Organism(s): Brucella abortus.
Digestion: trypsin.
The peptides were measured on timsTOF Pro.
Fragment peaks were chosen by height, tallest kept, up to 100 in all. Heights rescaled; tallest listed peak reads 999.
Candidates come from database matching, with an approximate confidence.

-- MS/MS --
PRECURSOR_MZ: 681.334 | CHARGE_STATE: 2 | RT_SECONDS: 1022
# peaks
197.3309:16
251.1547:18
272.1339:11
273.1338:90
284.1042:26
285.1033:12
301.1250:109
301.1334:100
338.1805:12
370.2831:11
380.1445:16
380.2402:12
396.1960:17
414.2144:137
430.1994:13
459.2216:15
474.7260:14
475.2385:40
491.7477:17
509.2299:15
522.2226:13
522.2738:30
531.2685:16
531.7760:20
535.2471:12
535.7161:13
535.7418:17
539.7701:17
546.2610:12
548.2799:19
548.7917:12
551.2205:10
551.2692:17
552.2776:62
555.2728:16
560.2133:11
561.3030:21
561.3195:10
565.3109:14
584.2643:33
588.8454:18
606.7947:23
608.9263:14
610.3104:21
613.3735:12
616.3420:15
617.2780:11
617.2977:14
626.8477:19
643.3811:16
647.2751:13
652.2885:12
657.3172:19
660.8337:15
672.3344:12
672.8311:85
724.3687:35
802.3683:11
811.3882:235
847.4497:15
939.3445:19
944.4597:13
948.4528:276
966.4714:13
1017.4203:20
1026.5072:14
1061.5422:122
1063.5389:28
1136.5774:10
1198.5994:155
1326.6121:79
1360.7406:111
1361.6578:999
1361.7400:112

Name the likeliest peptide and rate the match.
* YHLHSYTDAVR | 99%

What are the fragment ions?
273.1338 is a2 | 301.1334 is b2 | 338.1805 is int. LHS | 380.1445 is int. YTD | 396.1960 is b3-H2O | 414.2144 is b3 | 474.7260 is y8++ | 475.2385 is int. HLHS | 509.2299 is b8++ | 522.2738 is y9-H2O++ | 531.2685 is y9++ | 535.7418 is b9-H2O++ | 551.2692 is b4 | 561.3030 is y5 | 672.3344 is p-H2O++ | 672.8311 is p-NH3++ | 724.3687 is y6 | 811.3882 is y7 | 948.4528 is y8 | 1061.5422 is y9 | 1198.5994 is y10 | 1361.6578 is p

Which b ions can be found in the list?
b2, b3, b4 and b8.

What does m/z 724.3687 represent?
m/z 724.3687 is due to y6, that is, the last 6 residues (YTDAVR), charge 1+.

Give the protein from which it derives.
Aminotransferase, class III (BruAb1_0186, Q57FI7), residues 15 to 25.

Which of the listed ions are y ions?
y5, y6, y7, y8, y9 and y10.